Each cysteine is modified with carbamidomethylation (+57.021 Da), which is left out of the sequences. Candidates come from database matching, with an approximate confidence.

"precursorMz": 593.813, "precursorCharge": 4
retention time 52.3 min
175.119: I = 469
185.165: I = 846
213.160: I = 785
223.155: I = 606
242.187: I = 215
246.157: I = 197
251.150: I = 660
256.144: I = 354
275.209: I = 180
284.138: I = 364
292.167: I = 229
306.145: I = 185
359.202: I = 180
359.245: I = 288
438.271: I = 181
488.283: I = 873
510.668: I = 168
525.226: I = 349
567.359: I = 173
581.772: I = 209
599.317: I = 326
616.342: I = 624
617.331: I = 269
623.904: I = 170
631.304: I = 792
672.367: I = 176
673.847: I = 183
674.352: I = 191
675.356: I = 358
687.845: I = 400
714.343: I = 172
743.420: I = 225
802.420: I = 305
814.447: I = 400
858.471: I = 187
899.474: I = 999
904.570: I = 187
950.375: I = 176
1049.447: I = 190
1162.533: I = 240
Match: IVVTEMEHHANLVPWQELAR
P(correct): 99%
Other candidates: none close
Elemental formula: C106H166N30O30S; Precursor neutral mass: 2371.223 Da; Residues the ladder does not order: I1-V2, V3-N11, E17-L18
Interpreted peaks: y1 = 175.119 | a2 = 185.165 | b2 = 213.160 | y2 = 246.157 | PW-28 internal = 256.144 | PW internal = 284.138 | y4 = 488.283 | y5-17 = 599.317 | y5 = 616.342 | b11^2 = 631.304 | b12^2 = 687.845 | y6 = 802.420 | y7 = 899.474

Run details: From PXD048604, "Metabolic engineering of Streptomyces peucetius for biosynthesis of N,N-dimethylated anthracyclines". The sample was obtained from Streptomyces peucetius subsp. caesius. Digestion enzyme: trypsin. Data were collected with HCD fragmentation on Q Exactive HF.